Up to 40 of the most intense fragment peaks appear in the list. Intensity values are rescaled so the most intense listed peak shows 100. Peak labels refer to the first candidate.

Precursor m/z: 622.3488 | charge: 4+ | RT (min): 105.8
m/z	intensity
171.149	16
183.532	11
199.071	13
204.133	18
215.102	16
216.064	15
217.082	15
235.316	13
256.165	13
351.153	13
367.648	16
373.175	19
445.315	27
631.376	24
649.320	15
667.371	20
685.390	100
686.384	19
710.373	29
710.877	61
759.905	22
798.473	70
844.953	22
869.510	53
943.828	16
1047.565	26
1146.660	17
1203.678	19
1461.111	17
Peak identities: 199.071 is int DT-18; 204.133 is y2; 215.102 is int VD; 217.082 is int DT; 373.175 is int VDTG; 445.315 is y4; 631.376 is y6; 667.371 is b6-18; 685.390 is b6; 710.373 is y14^2+; 759.905 is y15^2+; 798.473 is b7; 844.953 is y17^2+; 869.510 is b8; 1047.565 is y10; 1203.678 is y12
Peptide: KLNDTLIAVVDTGVDSTLADLKGK (good)
Formula: C108H188N28O38
Theoretical neutral mass: 2485.3639 Da
Explained intensity: 67%
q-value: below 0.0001
Protein match: Cell wall-associated protease (wprA, P54423)
Precursor neutral mass: 2485.366 Da
Order not fixed by the main ion series: K1-L6, D11-T12, G13-V14, D15-L18, A19-D20, L21-K22, G23-K24

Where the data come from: The study covers Escherichia coli and Bacillus subtilis subsp. subtilis 6051-HGW. Recorded for this sample: strain: ATCC 6051; material: cells; medium: Bacillus minimal medium with glucose; treatment: glucose-2-13C labeling; dose: 0% 13C2 glucose (natural abundance). Cleavage enzyme: trypsin. Fragmentation was carried out by HCD, with Q Exactive Plus as the instrument.